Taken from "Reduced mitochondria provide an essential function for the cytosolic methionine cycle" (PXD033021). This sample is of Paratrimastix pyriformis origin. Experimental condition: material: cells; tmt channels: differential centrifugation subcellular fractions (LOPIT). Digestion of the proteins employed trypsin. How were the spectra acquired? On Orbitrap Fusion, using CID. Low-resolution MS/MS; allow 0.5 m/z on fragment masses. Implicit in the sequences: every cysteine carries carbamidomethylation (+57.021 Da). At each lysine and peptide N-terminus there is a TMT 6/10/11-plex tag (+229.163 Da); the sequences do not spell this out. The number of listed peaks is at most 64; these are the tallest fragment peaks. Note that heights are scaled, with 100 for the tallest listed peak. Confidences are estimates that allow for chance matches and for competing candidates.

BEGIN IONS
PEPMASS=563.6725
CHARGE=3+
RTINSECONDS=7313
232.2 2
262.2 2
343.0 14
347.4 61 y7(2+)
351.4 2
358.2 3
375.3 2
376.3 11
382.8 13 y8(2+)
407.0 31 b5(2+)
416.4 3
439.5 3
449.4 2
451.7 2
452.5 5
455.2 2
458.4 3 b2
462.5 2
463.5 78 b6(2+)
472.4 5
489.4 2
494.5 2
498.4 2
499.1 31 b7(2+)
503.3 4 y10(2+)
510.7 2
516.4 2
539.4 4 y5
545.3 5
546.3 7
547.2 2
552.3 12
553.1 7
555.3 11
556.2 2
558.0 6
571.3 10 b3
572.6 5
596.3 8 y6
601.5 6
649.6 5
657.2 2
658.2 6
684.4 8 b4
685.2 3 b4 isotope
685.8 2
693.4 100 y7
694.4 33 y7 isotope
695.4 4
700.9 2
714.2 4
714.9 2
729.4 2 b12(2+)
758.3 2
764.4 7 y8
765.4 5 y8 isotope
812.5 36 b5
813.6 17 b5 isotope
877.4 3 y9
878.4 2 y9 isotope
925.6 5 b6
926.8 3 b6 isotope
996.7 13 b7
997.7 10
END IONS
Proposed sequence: LN(deam)LLQLAPGGHLGR (prob. 95%)
Modified residues: deamidation on N2
Precursor error: +1.2 ppm
Intensity explained: 74%
Source protein: 60S ribosomal protein L4-B (PAPYR_3199, A0ABQ8UQ40)
Protein's organism: Paratrimastix pyriformis
Stretches of unproven order: L1-N2, G10-L12, G13-R14